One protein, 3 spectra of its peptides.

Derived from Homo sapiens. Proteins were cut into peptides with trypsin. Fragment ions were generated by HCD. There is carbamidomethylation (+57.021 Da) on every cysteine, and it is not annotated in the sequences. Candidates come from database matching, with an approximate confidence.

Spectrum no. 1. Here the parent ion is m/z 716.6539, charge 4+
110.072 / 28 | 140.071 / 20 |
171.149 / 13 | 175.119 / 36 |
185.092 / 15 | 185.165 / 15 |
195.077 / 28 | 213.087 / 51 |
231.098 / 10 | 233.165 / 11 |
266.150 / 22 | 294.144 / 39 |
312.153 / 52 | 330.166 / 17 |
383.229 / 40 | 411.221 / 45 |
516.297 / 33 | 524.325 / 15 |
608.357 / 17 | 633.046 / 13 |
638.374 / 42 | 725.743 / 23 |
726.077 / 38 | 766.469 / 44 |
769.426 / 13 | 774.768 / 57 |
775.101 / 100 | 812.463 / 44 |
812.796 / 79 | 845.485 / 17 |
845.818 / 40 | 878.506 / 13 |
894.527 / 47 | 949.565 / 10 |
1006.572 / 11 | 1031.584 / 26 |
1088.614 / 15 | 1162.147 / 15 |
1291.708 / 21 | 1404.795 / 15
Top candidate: ETVVIFYDVVRVVEALHQKNIVHR
Confidence: 0.99
Alternative assignments: none found
Fragment matches: y19+++ iso1 at 775.101 | y20+++ iso1 at 812.796 | y19+++ at 774.768 | b3-H2O at 312.153 | b2-H2O at 213.087 | y7 at 894.527 | b4-H2O at 411.221 | y20+++ at 812.463 | y6 at 766.469 | y5 at 638.374 | y21+++ iso1 at 845.818 | y18+++ iso1 at 726.077 | y1 at 175.119 | y8++ at 516.297 | immonium H at 110.072 | y8 at 1031.584 | y18+++ at 725.743 | b3 at 330.166 | y21+++ at 845.485 | y10++ at 608.357 | y16+++ at 633.046 | y22+++ at 878.506 | y17++ at 1006.572 | b2 at 231.098

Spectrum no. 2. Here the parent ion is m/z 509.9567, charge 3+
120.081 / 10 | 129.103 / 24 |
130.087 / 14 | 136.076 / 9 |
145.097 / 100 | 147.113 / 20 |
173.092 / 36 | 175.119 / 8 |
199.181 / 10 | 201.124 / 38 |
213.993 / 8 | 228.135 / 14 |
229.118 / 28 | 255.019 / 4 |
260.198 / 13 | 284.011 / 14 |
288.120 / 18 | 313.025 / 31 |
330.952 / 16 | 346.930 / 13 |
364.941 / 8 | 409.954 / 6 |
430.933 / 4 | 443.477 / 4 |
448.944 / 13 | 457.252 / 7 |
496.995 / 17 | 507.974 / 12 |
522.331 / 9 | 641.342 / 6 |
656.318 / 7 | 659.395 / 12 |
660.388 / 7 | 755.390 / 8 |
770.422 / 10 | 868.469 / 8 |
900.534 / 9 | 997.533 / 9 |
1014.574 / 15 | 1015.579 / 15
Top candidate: TADLINLQHYVIK
Confidence: 0.99
Alternative assignments: none found
Fragment matches: a2 at 145.097 | int. DL-CO at 201.124 | b2 at 173.092 | int. DL at 229.118 | y1-H2O at 129.103 | y1 at 147.113 | b3 at 288.120 | y8 iso1 at 1015.579 | y8 at 1014.574 | y1-NH3 at 130.087 | int. IN at 228.135 | y2 at 260.198 | y5 at 659.395 | y6-NH3 at 770.422 | y4 at 522.331 | immonium Y at 136.076 | y7 at 900.534

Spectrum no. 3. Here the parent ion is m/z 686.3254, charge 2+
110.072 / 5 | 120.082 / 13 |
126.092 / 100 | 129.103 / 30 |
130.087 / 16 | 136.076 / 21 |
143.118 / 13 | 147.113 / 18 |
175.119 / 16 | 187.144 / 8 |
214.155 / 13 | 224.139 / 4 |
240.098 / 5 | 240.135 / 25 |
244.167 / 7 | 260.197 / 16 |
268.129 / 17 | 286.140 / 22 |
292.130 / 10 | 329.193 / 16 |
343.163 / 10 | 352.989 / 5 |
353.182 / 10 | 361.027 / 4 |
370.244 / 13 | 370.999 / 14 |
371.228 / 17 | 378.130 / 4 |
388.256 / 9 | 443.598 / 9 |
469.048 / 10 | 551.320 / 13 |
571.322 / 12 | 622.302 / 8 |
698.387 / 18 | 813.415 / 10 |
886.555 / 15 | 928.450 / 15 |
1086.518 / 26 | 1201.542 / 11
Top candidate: (ac)-KDGTDDFYQLK
Confidence: 0.99
Alternative assignments: none found
Fragment matches: y1-H2O at 129.103 | y9 at 1086.518 | b2 at 286.140 | immonium Y at 136.076 | y1 at 147.113 | y5 at 698.387 | y3-NH3 at 371.228 | b2-H2O at 268.129 | y1-NH3 at 130.087 | y2 at 260.197 | y7 at 928.450 | a1 at 143.118 | y3-H2O at 370.244 | immonium F at 120.082 | y4 at 551.320 | y10 at 1201.542 | y6 at 813.415 | int. YQ at 292.130 | b3 at 343.163 | y3 at 388.256 | int. DDF at 378.130

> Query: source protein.
Serine/threonine-protein kinase 40 (STK40, Q8N2I9).

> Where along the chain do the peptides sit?
KDGTDDFYQLK (56-66), TADLINLQHYVIK (153-165), ETVVIFYDVVRVVEALHQKNIVHR (173-196).

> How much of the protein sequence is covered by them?
The protein has 435 residues and they cover 48 of them (11%).